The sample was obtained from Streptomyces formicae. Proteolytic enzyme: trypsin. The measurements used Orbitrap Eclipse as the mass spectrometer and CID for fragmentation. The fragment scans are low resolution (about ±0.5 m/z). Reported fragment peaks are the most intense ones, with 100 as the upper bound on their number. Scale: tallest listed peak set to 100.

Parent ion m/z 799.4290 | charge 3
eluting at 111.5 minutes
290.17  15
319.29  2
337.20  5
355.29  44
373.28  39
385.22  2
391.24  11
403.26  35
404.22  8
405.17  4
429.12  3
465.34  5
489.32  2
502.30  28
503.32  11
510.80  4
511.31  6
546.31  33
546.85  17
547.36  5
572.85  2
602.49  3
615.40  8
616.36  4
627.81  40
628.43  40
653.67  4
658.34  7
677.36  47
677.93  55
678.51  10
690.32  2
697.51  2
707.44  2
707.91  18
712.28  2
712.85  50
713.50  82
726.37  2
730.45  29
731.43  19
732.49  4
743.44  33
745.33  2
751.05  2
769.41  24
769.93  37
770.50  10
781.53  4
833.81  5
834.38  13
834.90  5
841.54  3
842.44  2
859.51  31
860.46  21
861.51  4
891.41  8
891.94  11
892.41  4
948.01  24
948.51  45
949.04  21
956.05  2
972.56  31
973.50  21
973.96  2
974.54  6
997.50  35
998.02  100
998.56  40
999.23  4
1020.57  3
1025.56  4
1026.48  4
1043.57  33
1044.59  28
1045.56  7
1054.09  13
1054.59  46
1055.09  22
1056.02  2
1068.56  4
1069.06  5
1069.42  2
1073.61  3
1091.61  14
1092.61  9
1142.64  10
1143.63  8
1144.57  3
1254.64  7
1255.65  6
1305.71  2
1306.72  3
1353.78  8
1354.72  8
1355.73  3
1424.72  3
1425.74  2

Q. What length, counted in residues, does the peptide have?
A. Residues: 18.

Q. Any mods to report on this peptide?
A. Yes. Modification list: a TMTpro tag on the N-terminus and carbamidomethylation on C5.

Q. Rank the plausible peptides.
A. [TMTpro]-LALEC[Carbamidomethyl]EAYVAIEDIVIDR [near certain, 99%]

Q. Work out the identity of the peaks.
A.
ion	m/z
y2	290.17
y3	403.26
y3 isotope	404.22
b2	489.32
y4	502.30
y4 isotope	503.32
b3	602.49
y5	615.40
y5 isotope	616.36
b9++	677.36
b10++	712.85
y6	730.45
b11++	769.41
b12++	834.38
y7-H2O	841.54
y7	859.51
y7 isotope	860.46
b13++	891.94
b14++	948.01
y8	972.56
y8 isotope	973.50
b15++	998.02
b6	1020.57
y9-H2O	1025.56
y9	1043.57
y9 isotope	1044.59
b16++	1054.09
b7-H2O	1073.61
b7	1091.61
b7 isotope	1092.61
y10	1142.64
y10 isotope	1143.63
b8	1254.64
b8 isotope	1255.65
y11	1305.71
b9	1353.78
b10	1424.72
b10 isotope	1425.74

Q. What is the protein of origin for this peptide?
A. Uncharacterized protein (KY5_6404c, A0A291QIL1), residues 70 to 87.

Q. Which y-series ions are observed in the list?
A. y2, y3, y4, y5, y6, y7, y8, y9, y10 and y11.